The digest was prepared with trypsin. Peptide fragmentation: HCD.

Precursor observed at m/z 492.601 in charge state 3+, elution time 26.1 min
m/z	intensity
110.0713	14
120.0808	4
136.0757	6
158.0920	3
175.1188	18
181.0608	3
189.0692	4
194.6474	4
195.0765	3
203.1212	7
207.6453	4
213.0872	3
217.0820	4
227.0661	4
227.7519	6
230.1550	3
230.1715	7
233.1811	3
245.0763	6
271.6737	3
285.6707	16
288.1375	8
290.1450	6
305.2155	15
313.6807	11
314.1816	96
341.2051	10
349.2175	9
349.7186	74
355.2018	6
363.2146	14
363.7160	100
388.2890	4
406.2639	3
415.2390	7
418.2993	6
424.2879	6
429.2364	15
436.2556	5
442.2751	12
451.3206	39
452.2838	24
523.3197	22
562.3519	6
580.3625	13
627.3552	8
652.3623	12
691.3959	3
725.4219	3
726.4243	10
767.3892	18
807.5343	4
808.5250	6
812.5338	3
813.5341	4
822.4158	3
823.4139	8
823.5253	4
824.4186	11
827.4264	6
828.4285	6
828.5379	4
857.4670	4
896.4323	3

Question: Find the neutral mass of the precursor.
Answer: 1474.781 Da. Working: subtract the proton mass 1.00728 from the m/z, then multiply by 3.

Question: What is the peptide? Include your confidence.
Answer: [+304.2071]-FAEDEEK[+304.2071]
Est. probability: 99%

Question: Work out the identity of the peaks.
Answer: y1 (451.3206); y2 (580.3625); y3 2+ (355.2018); b1 (452.2838); b2 (523.3197); b3 (652.3623); b4 (767.3892); b5 (896.4323); y2-H2O (562.3519); y3-H2O (691.3959); a1 (424.2879); imm F (120.0808); tag ion (305.2155)

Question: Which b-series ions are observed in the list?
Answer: b1, b2, b3, b4 and b5.

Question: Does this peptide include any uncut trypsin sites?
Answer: There are none.

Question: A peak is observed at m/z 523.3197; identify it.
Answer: The peak at m/z 523.3197 belongs to b2, i.e. the first 2 residues (FA), charge 1+.

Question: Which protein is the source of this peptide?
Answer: Nucleolar MIF4G domain-containing protein 1 (NOM1, Q5C9Z4), residues 310 to 316.